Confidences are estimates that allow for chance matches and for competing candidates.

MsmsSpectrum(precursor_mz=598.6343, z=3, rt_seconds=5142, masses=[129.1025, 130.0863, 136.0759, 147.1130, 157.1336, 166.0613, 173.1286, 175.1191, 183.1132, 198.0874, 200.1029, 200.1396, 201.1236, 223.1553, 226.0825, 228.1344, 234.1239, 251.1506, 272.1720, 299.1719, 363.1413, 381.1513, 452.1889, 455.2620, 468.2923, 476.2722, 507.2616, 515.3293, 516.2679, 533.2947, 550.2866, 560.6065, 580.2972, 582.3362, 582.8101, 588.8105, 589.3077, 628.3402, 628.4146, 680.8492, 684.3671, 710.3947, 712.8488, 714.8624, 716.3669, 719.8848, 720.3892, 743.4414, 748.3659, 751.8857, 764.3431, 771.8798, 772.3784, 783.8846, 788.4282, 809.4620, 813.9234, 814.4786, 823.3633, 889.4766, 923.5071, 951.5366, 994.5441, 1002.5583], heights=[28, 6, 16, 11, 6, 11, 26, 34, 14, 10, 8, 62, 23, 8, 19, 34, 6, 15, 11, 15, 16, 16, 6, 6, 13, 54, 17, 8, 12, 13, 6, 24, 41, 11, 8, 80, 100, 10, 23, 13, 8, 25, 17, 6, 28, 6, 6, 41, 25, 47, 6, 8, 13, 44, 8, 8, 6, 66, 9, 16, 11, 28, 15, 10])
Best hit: NLAAGM[Oxidation]AM[Oxidation]ITGKDEIAR
P(correct): 0.90
Other possibilities: n/a
Modified residues: oxidation on M6 and oxidation on M8
Elemental formula: C73H128N22O26S2
Theoretical neutral mass: 1792.8812 Da
Error: -0.0 ppm
Share of listed intensity explained: 28%
Organism: Drosophila melanogaster
Observed mass: 1792.881 Da
Fragment annotation:
175.1191 y1
200.1029 int(AAG)
200.1396 a2
228.1344 b2
299.1719 b3
680.8492 y13-CH4SO²⁺
712.8488 y13²⁺
716.3669 y14-CH4SO²⁺
748.3659 y14²⁺
751.8857 y15-CH4SO²⁺
783.8846 y15²⁺
788.4282 y7
889.4766 y8
1002.5583 y9

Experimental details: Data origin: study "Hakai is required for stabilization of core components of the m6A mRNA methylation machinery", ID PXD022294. Material from Drosophila melanogaster was analysed. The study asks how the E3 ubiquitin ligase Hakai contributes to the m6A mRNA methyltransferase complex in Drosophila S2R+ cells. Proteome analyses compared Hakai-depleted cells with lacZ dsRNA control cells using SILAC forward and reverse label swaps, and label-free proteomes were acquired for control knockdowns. Recorded for this sample: strain: S2R+; material: cells; genotype: control knockdown (lacZ dsRNA). enzyme=trypsin. Which instrument and fragmentation? Q Exactive Plus and HCD.